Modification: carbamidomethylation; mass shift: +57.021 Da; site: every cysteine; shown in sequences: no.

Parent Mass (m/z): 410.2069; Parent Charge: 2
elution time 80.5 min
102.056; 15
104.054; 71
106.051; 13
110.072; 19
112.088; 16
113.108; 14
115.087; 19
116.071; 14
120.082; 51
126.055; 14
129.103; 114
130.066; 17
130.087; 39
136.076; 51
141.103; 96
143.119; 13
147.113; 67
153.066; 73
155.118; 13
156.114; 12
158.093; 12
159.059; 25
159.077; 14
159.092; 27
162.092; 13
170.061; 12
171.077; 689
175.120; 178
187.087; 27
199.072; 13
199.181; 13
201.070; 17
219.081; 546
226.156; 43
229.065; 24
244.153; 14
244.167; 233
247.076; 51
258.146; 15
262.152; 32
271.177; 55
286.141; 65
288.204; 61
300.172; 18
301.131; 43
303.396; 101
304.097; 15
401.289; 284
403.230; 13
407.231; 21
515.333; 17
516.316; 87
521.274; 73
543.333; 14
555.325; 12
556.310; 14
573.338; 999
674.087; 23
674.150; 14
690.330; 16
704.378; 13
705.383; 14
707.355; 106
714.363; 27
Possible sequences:
* DMGDIIR | almost certain, 99%
Modified residues: none; Error: +4.4 ppm; Explained intensity: 52%; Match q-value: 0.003; Source protein: Holocytochrome c-type synthase (Cchl, Q9VD55); Position in protein: 141-147; Organism: Drosophila melanogaster; Measured neutral mass: 818.399 Da
Fragment annotation: 175.12 -> y1, 288.20 -> y2, 401.29 -> y3, 516.32 -> y4, 573.34 -> y5, 704.38 -> y6, 247.08 -> b2, 304.10 -> b3, 158.09 -> y1-NH3, 271.18 -> y2-NH3, 555.33 -> y5-H2O, 556.31 -> y5-NH3, 229.07 -> b2-H2O, 219.08 -> a2, 286.14 -> int GDI, 104.05 -> imm. M, 112.09 -> imm. R-NH3

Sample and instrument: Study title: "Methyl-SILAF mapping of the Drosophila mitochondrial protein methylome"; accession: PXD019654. Biological source: Drosophila melanogaster. The digesting enzyme was trypsin. Fragment ions were generated by HCD.